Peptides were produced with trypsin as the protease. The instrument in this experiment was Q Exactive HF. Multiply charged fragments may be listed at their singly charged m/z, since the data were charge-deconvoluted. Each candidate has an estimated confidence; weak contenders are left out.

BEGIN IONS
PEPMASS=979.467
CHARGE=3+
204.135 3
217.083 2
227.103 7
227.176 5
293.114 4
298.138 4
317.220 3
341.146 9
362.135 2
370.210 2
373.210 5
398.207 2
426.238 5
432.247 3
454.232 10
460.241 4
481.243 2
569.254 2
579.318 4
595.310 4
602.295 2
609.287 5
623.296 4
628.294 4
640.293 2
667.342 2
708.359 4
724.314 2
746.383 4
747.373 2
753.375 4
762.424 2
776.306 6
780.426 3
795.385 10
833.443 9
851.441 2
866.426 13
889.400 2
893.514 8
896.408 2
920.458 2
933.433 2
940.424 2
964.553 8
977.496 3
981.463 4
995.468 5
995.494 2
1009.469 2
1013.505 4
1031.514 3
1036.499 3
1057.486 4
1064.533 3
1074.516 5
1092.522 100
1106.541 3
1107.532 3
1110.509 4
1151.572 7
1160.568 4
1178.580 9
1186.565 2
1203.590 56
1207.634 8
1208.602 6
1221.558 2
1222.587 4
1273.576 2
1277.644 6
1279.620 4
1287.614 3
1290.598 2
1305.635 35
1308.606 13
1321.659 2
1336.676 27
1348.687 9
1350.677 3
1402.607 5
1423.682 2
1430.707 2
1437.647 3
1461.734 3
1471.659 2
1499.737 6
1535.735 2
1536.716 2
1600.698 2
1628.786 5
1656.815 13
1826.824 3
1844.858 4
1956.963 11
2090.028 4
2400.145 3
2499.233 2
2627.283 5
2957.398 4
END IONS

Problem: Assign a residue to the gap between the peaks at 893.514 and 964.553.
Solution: With a residue mass of 71.037, alanine (A) matches the gap of 71.039.

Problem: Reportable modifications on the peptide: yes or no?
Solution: No reportable modification.

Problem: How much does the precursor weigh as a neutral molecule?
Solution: A neutral mass of 2935.379 Da follows from (m/z − 1.00728) × 3.

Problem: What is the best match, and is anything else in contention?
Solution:
1) IITDLSHIAQDEYESEPEASEFDLGK - 0.90

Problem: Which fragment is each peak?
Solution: y2 204.14, TD internal 217.08, EP internal 227.10, b2 227.18, EY internal 293.11, PEA internal 298.14, y3 317.22, y4 432.25, y5 579.32, b11-H2O^2 595.31, y6 708.36, b7-H2O 762.42, b7 780.43, y7 795.39, y8 866.43, b8 893.51, b9 964.55, y9 995.47, y10-H2O 1074.52, y10 1092.52, b11 1207.63, y11 1221.56, y12-H2O 1290.60, y12 1308.61, b12 1336.68, y13 1437.65, b13 1499.74, y14 1600.70, b14 1628.79, b16-H2O 1826.82, b16 1844.86

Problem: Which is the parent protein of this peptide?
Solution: Myozenin-1a (myoz1a, Q6P0T8), residues 19 to 44.

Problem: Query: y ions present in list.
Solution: y2, y3, y4, y5, y6, y7, y8, y9, y10, y11, y12, y13 and y14.

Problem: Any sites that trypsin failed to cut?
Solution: Missed cleavages: none.